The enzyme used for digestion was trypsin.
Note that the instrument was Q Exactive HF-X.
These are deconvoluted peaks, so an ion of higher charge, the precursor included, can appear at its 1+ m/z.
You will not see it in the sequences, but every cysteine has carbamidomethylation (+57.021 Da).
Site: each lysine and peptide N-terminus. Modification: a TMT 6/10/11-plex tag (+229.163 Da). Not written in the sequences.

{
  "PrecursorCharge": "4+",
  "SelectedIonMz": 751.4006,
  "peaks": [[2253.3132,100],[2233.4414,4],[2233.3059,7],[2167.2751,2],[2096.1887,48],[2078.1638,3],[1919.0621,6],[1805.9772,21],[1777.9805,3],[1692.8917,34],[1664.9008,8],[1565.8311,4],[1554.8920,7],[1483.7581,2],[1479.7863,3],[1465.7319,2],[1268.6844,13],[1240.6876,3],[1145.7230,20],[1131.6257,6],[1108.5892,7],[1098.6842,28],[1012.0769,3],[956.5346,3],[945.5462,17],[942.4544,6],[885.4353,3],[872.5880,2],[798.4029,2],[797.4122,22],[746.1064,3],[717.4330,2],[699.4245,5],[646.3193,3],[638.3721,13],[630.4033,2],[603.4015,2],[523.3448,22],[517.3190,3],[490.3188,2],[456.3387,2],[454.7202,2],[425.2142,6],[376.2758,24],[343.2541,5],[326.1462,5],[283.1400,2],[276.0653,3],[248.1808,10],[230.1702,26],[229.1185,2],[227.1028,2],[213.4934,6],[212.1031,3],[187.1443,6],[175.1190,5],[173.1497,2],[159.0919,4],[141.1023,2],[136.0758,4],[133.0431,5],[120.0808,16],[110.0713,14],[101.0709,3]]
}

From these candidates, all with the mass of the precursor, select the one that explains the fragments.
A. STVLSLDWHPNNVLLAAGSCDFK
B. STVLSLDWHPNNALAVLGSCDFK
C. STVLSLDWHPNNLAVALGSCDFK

Best fit: A
The number of matched b and y ions is 17 for A, 14 for B and 14 for C.

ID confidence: high
Interpreted peaks:
110.0713,Imm-H
120.0808,Imm-F
133.0431,Imm-C(cam)
159.0919,Imm-W
230.1702,whole tag
326.1462,int(PNN)
376.2758,y1
425.2142,int(PNNV)
517.3190,b3
523.3448,y2
630.4033,b4
638.3721,y3
699.4245,b5-H2O
717.4330,b5
797.4122,b12^2
798.4029,y4
885.4353,y5
942.4544,y6
945.5462,b7
1131.6257,b8
1240.6876,a9
1268.6844,b9
1479.7863,b11
1664.9008,a13
1692.8917,b13
1777.9805,a14
1805.9772,b14
1919.0621,b15